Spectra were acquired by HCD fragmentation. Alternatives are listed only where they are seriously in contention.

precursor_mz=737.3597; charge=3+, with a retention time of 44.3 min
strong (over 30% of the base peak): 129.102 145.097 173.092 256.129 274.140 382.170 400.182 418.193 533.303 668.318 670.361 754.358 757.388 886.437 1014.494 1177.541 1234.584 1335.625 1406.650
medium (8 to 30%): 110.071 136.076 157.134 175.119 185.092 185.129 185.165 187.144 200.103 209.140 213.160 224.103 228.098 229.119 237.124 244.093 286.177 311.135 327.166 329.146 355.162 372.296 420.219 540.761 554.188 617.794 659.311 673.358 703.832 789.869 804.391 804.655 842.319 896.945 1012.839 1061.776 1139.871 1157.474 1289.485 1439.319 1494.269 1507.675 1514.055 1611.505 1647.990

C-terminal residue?
Arginine, R.

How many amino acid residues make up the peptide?
The peptide has 22 residues.

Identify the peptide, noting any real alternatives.
- SGTTAITATATGYQESHLSSAR - 99%

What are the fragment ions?
110.07 imm. H | 136.08 imm. Y | 145.10 int(TA-CO) | 157.13 int(AI-CO) | 173.09 int(TA) | 175.12 y1 | 185.13 int(AI) | 228.10 b3-H2O | 256.13 int(TTA-H2O) | 274.14 int(TTA) | 286.18 int(TAI) | 327.17 y6-NH3++ | 329.15 b4-H2O | 400.18 b5-H2O | 418.19 b5 | 420.22 y4 | 533.30 y5 | 617.79 y11++ | 659.31 y12-H2O++ | 668.32 y12++ | 670.36 y6 | 703.83 y13++ | 754.36 y14++ | 757.39 y7 | 789.87 y15++ | 886.44 y8 | 896.95 y17++ | 1014.49 y9 | 1177.54 y10 | 1234.58 y11 | 1335.63 y12 | 1406.65 y13

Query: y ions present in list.
y1, y4, y5, y6, y7, y8, y9, y10, y11, y12, y13, y14, y15 and y17.

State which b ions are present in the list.
b5.

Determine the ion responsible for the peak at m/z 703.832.
Peak m/z 703.832 -> y13++: the last 13 residues (ATGYQESHLSSAR), charge 2+.

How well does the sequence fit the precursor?
The expected m/z is 737.3610, making the error -1.7 ppm.